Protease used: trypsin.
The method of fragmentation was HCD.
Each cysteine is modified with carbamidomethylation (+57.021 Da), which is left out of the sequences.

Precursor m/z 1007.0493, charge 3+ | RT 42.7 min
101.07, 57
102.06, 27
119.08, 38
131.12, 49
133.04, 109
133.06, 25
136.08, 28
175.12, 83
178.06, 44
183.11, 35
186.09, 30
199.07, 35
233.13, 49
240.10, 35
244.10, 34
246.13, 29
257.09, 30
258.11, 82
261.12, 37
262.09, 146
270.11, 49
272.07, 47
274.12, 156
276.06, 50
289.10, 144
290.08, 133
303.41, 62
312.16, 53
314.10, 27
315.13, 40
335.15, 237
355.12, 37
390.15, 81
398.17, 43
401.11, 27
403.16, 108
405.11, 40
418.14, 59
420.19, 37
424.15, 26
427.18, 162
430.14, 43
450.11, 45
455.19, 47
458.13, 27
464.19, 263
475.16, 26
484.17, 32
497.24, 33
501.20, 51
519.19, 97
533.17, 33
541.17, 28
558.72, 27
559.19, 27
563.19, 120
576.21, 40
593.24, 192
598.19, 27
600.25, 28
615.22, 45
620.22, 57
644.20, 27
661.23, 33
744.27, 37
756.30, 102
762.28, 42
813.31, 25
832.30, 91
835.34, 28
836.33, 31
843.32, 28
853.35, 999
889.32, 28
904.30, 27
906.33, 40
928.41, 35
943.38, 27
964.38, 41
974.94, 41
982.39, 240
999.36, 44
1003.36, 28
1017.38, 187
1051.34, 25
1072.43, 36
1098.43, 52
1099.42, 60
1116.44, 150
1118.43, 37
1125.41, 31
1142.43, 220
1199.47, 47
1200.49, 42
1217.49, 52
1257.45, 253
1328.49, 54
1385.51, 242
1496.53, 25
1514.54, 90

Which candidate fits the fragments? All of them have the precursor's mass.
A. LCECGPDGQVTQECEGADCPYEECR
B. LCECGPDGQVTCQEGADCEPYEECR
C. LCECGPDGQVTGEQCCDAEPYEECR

B - LCECGPDGQVTCQEGADCEPYEECR. b and y ions matched to peaks: 17 for A, 21 for B and 18 for C.

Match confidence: very high, 99%
Fragment matches:
y1: 175.12
y2: 335.15
y3: 464.19
y4: 593.24
y5: 756.30
y6: 853.35
y6²⁺: 427.18
y7: 982.39
y8: 1142.43
y9: 1257.45
y10: 1328.49
y11: 1385.51
b2: 274.12
b3: 403.16
b4: 563.19
b5: 620.22
b7: 832.30
b8: 889.32
b9: 1017.38
b10: 1116.44
b11: 1217.49
y4-NH3: 576.21
y6-H2O: 835.34
y6-NH3: 836.33
y7-H2O: 964.38
y8-NH3: 1125.41
y12-H2O: 1496.53
b9-H2O: 999.36
b10-H2O: 1098.43
b10-NH3: 1099.42
b11-H2O: 1199.47
a2: 246.13
internal GQ: 186.09
internal PY-CO: 233.13
internal QE-H2O: 240.10
internal GAD: 244.10
internal QE: 258.11
internal PY: 261.12
internal TC: 262.09
internal GPD: 270.11
internal CE-H2O: 272.07
internal DC: 276.06
internal CQ: 289.10
internal CE: 290.08
internal QEG: 315.13
internal PDGQ: 398.17
internal DCE: 405.11
internal CQE: 418.14
internal CGPD: 430.14
internal CEC: 450.11
internal CQEG: 475.16
internal PDGQV: 497.24
internal TCQE: 519.19
imm Q: 101.07
imm E: 102.06
imm C(cam): 133.04
imm Y: 136.08